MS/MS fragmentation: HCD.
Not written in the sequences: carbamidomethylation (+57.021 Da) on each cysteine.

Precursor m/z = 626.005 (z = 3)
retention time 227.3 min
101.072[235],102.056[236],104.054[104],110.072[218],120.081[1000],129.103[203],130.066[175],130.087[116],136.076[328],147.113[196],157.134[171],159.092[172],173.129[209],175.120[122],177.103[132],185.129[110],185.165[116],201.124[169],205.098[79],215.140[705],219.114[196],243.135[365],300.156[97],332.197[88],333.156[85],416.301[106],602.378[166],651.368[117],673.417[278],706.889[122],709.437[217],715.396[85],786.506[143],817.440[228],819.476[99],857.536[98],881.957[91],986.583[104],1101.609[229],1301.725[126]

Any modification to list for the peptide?
None to report.

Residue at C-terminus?
K = lysine.

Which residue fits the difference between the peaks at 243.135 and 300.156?
The residue mass of glycine (G) is 57.021, which matches the gap of 57.021.

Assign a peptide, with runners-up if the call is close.
1. LEGFQSIDEAIAWLRK: 0.99

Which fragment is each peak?
101.072 = imm Q; 102.056 = imm E; 120.081 = imm F; 129.103 = y1-H2O; 130.087 = y1-NH3; 147.113 = y1; 157.134 = internal-AI-CO; 159.092 = imm W; 173.129 = internal-SI-CO; 177.103 = internal-GF-CO; 185.129 = internal-AI; 201.124 = internal-SI; 205.098 = internal-GF; 215.140 = a2; 243.135 = b2; 300.156 = b3; 333.156 = internal-GFQ; 416.301 = y3; 602.378 = y4; 651.368 = y11++; 673.417 = y5; 706.889 = y12-NH3++; 715.396 = y12++; 786.506 = y6; 817.440 = y14++; 857.536 = y7; 881.957 = y15++; 986.583 = y8; 1101.609 = y9; 1301.725 = y11

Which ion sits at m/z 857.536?
m/z 857.536 is assigned as y7, that is, the last 7 residues (AIAWLRK), charge 1+.